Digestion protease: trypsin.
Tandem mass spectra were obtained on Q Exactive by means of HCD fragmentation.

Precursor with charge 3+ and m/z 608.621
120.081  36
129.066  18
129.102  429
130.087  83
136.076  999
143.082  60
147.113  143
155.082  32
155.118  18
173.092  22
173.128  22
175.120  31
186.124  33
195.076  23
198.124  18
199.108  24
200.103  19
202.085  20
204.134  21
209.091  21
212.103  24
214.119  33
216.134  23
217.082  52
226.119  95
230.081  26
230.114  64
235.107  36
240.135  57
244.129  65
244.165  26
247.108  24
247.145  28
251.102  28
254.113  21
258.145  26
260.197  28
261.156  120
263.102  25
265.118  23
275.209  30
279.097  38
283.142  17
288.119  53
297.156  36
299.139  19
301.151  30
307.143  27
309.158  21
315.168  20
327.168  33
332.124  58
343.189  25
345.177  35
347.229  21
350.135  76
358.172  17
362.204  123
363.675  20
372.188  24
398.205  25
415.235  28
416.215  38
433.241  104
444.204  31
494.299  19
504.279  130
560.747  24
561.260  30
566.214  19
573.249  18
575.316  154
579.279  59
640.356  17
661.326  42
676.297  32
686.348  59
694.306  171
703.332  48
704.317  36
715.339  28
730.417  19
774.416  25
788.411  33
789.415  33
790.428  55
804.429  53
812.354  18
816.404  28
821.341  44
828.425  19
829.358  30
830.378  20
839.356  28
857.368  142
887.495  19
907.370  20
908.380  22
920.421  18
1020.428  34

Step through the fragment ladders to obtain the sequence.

At charge 3+, a precursor m/z of 608.621 gives a neutral mass of 1822.841 Da.

Start at 19.018 (water plus a proton) and follow the y series from the C-terminus:
y1 147.113: +128.095 = K
y2 261.156: +114.043 = N
y3 362.204: +101.048 = T
y4 433.241: +71.037 = A
y5 504.279: +71.038 = A
y6 575.316: +71.037 = A
y8 804.429: +229.113 = maybe Q + T; order not shown
From the last y ion up to MH+: 1019.42 = an unread stretch

b series, read from the N-terminus, starting from a proton (1.007):
b2 216.134: +215.127 = maybe K + S; order not shown
b3 345.177: +129.043 = E
b4 416.215: +71.038 = A
b5 579.279: +163.064 = Y
b6 694.306: +115.027 = D
b7 857.368: +163.062 = Y
b8 1020.428: +163.060 = Y

What the steps support is <gap 215.127>EAYDYY<gap 229.113>AAATNK; they leave the rest open.

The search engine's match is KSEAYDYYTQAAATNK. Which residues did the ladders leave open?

- KS: calculated 215.127, observed 215.127
- TQ: calculated 229.106, observed 229.113
The whole peptide comes to 1822.837 Da, against 1822.841 measured.

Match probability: 99%
Annotation: y1-H2O 129.102, y1-NH3 130.087, imm(Y) 136.076, int(AA) 143.082, y1 147.113, b3++ 173.092, b2-H2O 198.124, b2-NH3 199.108, int(QA) 200.103, int(TQ-H2O) 212.103, int(AAA) 214.119, b2 216.134, int(SE) 217.082, int(TQ) 230.114, int(AY) 235.107, y2-NH3 244.129, int(YT-H2O) 247.108, int(YD-CO) 251.102, y2 261.156, int(YT) 265.118, int(YD) 279.097, int(TQA-H2O) 283.142, int(SEA) 288.119, int(TQA) 301.151, int(AAAT) 315.168, b3-H2O 327.168, y7-H2O++ 343.189, b3 345.177, int(AYD) 350.135, int(AATN) 358.172, y3 362.204, int(TQAA) 372.188, b4-H2O 398.205, y4-H2O 415.235, b4 416.215, y4 433.241, y5 504.279, y6 575.316, b5 579.279, b6-H2O 676.297, y7-NH3 686.348, b6 694.306, y8 804.429, b7-H2O 839.356, b7 857.368, b8 1020.428